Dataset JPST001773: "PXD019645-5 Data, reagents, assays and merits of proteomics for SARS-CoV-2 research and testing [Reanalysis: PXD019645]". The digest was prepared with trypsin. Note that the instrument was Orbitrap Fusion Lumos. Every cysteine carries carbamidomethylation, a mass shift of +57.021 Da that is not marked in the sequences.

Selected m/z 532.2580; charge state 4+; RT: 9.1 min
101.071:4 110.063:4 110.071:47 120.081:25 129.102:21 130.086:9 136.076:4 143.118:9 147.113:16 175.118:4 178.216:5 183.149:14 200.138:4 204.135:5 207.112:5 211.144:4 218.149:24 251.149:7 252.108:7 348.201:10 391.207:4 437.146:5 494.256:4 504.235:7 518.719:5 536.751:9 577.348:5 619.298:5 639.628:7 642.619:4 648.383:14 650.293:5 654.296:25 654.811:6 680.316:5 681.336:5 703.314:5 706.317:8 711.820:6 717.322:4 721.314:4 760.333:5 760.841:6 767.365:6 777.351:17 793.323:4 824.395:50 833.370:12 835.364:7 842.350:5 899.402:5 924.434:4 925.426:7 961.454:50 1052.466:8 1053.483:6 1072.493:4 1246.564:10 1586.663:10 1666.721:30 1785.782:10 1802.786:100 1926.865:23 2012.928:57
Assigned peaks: 147.113 -> y1 | 218.149 -> y2 | 494.256 -> y4 | 654.296 -> y5 | 767.365 -> y6 | 824.395 -> y7 | 961.454 -> y8 | 711.820 -> y12^2 | 833.370 -> y14^2 | 1802.786 -> y15 | 2012.928 -> y17 | 211.144 -> b2 | 680.316 -> b12^2 | 129.102 -> y1-H2O | 130.086 -> y1-NH3 | 200.138 -> y2-H2O | 1072.493 -> y9-NH3 | 536.751 -> y9-NH3^2 | 703.314 -> y12-NH3^2 | 1785.782 -> y15-NH3 | 183.149 -> a2 | 251.149 -> internal LH | 252.108 -> internal HN | 348.201 -> internal PLH | 437.146 -> internal CFE | 706.317 -> internal PLHNED | 101.071 -> Q immonium | 110.071 -> H immonium | 120.081 -> F immonium
Matches: {"IPLHNEDAFQHGICFEAK": "high"}
Modifications: only the fixed ones
Precursor mass error: -1.0 ppm
Matched intensity: 68%
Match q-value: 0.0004
Precursor neutral mass: 2125.003 Da
Order taken from the database: N5-E6, D7-Q10, F15-E16